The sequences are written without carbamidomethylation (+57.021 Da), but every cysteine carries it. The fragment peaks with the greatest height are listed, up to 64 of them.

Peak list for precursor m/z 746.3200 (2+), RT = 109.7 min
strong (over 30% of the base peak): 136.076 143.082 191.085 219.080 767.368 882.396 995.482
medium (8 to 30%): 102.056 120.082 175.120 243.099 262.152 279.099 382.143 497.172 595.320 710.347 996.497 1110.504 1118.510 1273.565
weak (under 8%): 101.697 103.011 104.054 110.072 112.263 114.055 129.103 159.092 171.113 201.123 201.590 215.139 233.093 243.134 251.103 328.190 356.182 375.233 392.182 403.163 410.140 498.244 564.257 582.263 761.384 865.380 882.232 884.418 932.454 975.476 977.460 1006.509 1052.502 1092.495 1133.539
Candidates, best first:
- SMYDLDGN[+0.9840]GYISR: 0.90
PTMs: deamidation on N8
Molecular formula: C63H94N16O24S
Matched intensity: 75%
Bonds covered: 10 of 12
Labelled peaks: 104.054: M immonium, 136.076: Y immonium, 175.120: y1, 191.085: a2, 201.123: internal IS, 219.080: b2, 251.103: internal YD-CO, 262.152: y2, 279.099: internal YD, 375.233: y3, 382.143: b3, 392.182: internal YDL, 410.140: internal MYD, 497.172: b4, 498.244: y9(2+), 595.320: y5, 710.347: y6, 767.368: y7, 882.396: y8, 977.460: y9-H2O, 995.482: y9, 1092.495: y10-H2O, 1110.504: y10, 1273.565: y11

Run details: In terms of species, the sample is from Homo sapiens. The sample: material: cell line. Fragmentation mode: HCD.